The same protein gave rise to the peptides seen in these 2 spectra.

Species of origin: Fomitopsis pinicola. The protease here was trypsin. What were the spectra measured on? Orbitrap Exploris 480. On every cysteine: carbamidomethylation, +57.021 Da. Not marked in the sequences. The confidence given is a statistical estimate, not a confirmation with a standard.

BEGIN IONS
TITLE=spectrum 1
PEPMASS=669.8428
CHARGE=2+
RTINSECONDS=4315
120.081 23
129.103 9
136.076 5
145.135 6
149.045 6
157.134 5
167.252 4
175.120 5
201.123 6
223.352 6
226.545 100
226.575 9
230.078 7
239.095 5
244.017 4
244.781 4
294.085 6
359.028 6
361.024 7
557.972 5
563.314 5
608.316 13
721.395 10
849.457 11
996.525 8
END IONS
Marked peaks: Imm-F = 120.081, Imm-Y = 136.076, y1 = 175.120, b3 = 230.078, y5 = 608.316, y6 = 721.395, y7 = 849.457, y8 = 996.525
Shortlist:
1. GGDLFQLGVNYR [firm]

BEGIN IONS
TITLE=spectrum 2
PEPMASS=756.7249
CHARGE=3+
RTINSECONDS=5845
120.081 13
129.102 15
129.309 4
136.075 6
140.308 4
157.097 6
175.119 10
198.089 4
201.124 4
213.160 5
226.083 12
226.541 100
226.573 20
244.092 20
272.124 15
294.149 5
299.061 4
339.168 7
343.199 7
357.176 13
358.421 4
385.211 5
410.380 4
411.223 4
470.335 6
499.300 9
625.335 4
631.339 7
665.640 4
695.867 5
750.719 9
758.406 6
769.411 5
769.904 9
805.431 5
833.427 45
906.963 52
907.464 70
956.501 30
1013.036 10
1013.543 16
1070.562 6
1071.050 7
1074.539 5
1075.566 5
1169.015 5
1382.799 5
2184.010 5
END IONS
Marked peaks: Imm-F = 120.081, Imm-Y = 136.075, y1 = 175.119, internal-LV = 213.160, b2-H2O = 226.083, b2 = 244.092, b3-H2O = 339.168, b3 = 357.176, y4 = 499.300, y10++ = 631.339, y11++ = 695.867, p-H2O+++ = 750.719, y12++ = 769.411, y14++ = 833.427, y15++ = 906.963, y15++ isotope = 907.464, y16++ = 956.501, y17++ = 1013.036, y17++ isotope = 1013.543, y18++ = 1070.562, y8-NH3 = 1074.539
Shortlist:
1. QDLVFGAFEAVSYWRPNIR [firm]

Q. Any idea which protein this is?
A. FAD-binding domain-containing protein (FOMPIDRAFT_142547, S8FBC7, Fomitopsis schrenkii).

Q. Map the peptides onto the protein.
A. QDLVFGAFEAVSYWRPNIR (191-209), GGDLFQLGVNYR (300-311).

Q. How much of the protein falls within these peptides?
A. Coverage = 31/477 residues = 6%.